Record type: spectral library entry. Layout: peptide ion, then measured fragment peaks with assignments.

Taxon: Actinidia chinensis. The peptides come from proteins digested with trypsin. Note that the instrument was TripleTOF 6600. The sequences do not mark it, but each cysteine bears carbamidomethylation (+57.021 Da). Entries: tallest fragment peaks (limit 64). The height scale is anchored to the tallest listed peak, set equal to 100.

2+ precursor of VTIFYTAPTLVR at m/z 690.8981
"120.08","17" [immonium F] "136.08","7" [immonium Y] "171.11","6"
"173.13","11" [a2] "183.11","8" [b2-H2O] "187.15","6"
"199.14","10" "201.12","18" [b2] "215.14","7" [internal TI]
"242.15","7" "261.16","8" [internal IF] "296.20","21" [b3-H2O]
"311.14","4" [internal FY] "314.20","4" [b3] "350.13","4"
"376.15","10" "433.28","6" [a4] "443.71","8"
"461.28","10" [b4] "507.26","5" "511.25","4"
"525.27","6" "578.30","6" "579.32","6"
"585.37","48" [y5] "596.31","8" "606.32","6" [b5-H2O]
"656.41","33" [y6] "707.37","6" [b6-H2O] "757.45","100" [y7]
"774.39","6" "793.42","6" "855.48","4"
"858.93","4" "873.46","6" "886.43","17"
"902.50","4" [y8-H2O] "920.52","70" [y8] "926.47","6"
"945.51","4" "956.47","4" "986.55","6"
"1049.58","3" [y9-H2O] "1066.50","3" "1067.59","97" [y9]
"1068.55","3" "1068.64","4" "1084.51","11"
"1084.52","17" "1095.53","3" "1129.45","1"
"1129.53","1" "1137.54","3" "1147.66","3"
"1162.55","3" "1162.64","1" [y10-H2O] "1180.68","15" [y10]
"1197.58","3" "1458.65","1" "1486.71","1"
ID confidence: 0.99

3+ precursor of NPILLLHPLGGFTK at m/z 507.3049
"110.07","13" [immonium H] "129.10","8" [y1-H2O] "136.08","8"
"147.12","13" "175.12","8" "183.15","17"
"199.18","13" "212.10","21" [b2] "246.86","17"
"251.15","25" [internal LH] "263.14","63" "266.15","17"
"325.19","33" [b3] "334.21","31" "360.22","38"
"361.79","21" "362.21","21" "421.28","19"
"428.73","21" [y8²⁺] "451.28","17" "469.29","54" [y13³⁺]
"469.63","25" "485.28","54" [y9²⁺] "495.96","83"
"501.63","29" [prec-NH3³⁺] "531.30","13" "541.82","35" [y10²⁺]
"622.37","9" "654.91","50" [y12²⁺] "703.43","17" [y13²⁺]
"719.40","100" [y7] "730.41","8" "771.24","8"
"784.46","8" [b7-NH3] "799.47","8" "801.51","13" [b7]
"854.47","8" "856.47","17" [y8] "969.56","8" [y9]
"1195.72","92" [y11] "1244.45","3" "1292.67","3"
"1312.70","4" "1443.84","17"
ID confidence: 0.99

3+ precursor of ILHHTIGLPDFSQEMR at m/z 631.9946
"120.08","7" [immonium F] "136.08","7" "157.13","7"
"187.14","14" "201.12","7" "213.09","14"
"215.14","12" "227.17","7" [b2] "242.15","11"
"244.17","7" "268.17","12" "285.16","7"
"306.16","7" [y2] "386.72","17" [b7²⁺] "387.24","12"
"415.23","17" "429.27","7" "501.27","7"
"536.30","7" "557.24","10" "602.34","12" [b5]
"603.31","12" "613.83","10" [b11-H2O²⁺] "617.35","2"
"622.84","10" [b11²⁺] "644.36","10" "650.29","34" [y5]
"697.42","12" [b6-H2O] "740.40","46" "740.88","14"
"772.45","31" [b7] "772.84","10" "787.39","14"
"797.37","43" [y6] "814.43","17" "864.41","13"
"879.47","10" "885.53","80" "885.53","19" [b8]
"912.38","40" [y7] "935.45","17" "991.44","17" [y8-H2O]
"1009.44","100" [y8] "1009.45","91" "1015.48","7"
"1031.47","7" "1032.57","7" "1033.60","7"
"1048.54","17" "1078.43","5" "1079.41","5"
"1097.61","7" [b10] "1128.58","5" "1168.52","2"
"1168.59","2" "1180.52","5" "1478.56","2"
"1481.52","2" "1849.03","10"
ID confidence: 0.99